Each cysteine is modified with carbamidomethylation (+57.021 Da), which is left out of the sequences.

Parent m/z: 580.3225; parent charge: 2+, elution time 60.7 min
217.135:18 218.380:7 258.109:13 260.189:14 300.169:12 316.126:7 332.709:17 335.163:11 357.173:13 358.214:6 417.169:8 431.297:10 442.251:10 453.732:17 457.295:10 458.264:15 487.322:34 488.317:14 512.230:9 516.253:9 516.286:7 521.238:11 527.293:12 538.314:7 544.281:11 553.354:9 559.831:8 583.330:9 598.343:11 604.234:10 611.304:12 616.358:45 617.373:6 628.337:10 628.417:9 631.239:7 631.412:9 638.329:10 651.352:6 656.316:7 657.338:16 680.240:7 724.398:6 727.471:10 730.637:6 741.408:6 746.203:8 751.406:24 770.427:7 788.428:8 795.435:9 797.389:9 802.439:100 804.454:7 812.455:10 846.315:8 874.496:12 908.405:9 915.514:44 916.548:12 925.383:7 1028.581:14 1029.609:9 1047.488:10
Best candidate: MLLWEGGLIK (0.75)
Neutral mass: 1158.630 Da
Peak labels: 487.322 y5, 616.358 y6, 802.439 y7, 915.514 y8, 458.264 y8^2, 358.214 b3, 544.281 b4, 598.343 y6-18, 300.169 y6-17^2, 217.135 a2, 357.173 int EGGL

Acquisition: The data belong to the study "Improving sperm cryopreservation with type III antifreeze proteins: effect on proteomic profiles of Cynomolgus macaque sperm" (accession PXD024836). Recorded for this sample: organism: Macaca fascicularis; material: sperm. Enzyme used for proteolysis: trypsin. Instrument of acquisition: timsTOF Pro.